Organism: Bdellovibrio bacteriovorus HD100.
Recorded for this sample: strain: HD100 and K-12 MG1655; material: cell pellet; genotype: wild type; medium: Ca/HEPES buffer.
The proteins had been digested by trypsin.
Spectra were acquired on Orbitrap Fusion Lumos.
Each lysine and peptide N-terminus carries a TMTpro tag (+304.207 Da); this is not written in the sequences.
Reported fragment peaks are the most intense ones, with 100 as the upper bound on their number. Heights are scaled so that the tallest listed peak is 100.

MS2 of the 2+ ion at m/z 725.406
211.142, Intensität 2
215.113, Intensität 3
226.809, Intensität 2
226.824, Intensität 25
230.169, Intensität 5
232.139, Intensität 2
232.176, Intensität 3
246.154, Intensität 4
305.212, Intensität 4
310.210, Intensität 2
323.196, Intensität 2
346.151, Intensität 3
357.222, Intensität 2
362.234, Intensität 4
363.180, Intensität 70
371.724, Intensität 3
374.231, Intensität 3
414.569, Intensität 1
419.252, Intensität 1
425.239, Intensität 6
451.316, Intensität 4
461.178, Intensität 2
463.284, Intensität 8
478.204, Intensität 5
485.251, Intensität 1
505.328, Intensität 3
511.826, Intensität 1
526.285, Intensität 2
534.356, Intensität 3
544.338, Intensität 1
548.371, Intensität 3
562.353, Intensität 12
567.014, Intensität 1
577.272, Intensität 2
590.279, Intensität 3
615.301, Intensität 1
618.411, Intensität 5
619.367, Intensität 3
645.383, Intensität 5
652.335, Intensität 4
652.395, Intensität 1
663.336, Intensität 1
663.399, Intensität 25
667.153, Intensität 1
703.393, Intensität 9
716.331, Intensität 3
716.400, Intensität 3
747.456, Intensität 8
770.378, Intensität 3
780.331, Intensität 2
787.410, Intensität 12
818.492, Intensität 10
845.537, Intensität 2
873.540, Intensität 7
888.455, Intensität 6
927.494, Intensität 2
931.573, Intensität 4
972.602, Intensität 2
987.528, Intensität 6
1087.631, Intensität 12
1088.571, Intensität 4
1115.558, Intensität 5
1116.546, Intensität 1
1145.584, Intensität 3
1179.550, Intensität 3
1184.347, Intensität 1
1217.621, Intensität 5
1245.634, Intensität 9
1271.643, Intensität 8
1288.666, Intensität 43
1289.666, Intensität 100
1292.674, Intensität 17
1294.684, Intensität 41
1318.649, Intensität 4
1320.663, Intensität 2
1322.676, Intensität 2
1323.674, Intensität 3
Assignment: GTVTPIVDMGR
Estimated confidence: 99%
Monoisotopic mass: 1448.7982 Da
Intensity explained: 37%
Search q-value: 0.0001
Protein match: CheW2 protein (cheW2, Q6MJF0)
Residues: 55-65
Organism: Bdellovibrio bacteriovorus
Measured neutral mass: 1448.797 Da
What each peak is: 215.11 (y2-NH3+) | 232.14 (y2+) | 305.21 (whole tag) | 310.21 (int. PIV) | 346.15 (y3-NH3+) | 362.23 (b1+) | 363.18 (y3+) | 425.24 (int. PIVD) | 461.18 (y4-NH3+) | 463.28 (b2+) | 478.20 (y4+) | 534.36 (a3+) | 544.34 (b3-H2O+) | 562.35 (b3+) | 577.27 (y5+) | 645.38 (b4-H2O+) | 663.40 (b4+) | 716.40 (parent-H2O++) | 770.38 (y7-NH3+) | 787.41 (y7+) | 845.54 (a6+) | 873.54 (b6+) | 888.46 (y8+) | 972.60 (b7+) | 987.53 (y9+) | 1087.63 (b8+) | 1088.57 (y10+)